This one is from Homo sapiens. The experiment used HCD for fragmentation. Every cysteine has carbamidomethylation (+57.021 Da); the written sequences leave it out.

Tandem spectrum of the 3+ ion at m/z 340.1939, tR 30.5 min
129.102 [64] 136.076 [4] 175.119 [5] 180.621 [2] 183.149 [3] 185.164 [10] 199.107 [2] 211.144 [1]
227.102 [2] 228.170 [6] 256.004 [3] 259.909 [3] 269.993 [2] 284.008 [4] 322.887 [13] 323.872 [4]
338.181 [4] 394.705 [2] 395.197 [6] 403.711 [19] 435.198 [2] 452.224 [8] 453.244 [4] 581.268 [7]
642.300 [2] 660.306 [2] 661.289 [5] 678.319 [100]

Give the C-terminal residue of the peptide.
Arginine, symbol R.

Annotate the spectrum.
175.119 -> y1, 338.181 -> y2, 452.224 -> y3, 581.268 -> y4, 678.319 -> y5, 403.711 -> y6++, 453.244 -> y7++, 435.198 -> y3-NH3, 660.306 -> y5-H2O, 661.289 -> y5-NH3, 394.705 -> y6-H2O++, 395.197 -> y6-NH3++, 211.144 -> b4-NH3++, 185.164 -> a2, 199.107 -> int(PE-CO), 227.102 -> int(PE), 228.170 -> int(VK), 136.076 -> imm. Y

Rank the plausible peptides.
1) LVKPENYR (99%)

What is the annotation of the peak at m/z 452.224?
mz=452.224; ion=y3; description=the last 3 residues (NYR), charge 1+

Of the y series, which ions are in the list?
y1, y2, y3, y4, y5, y6 and y7.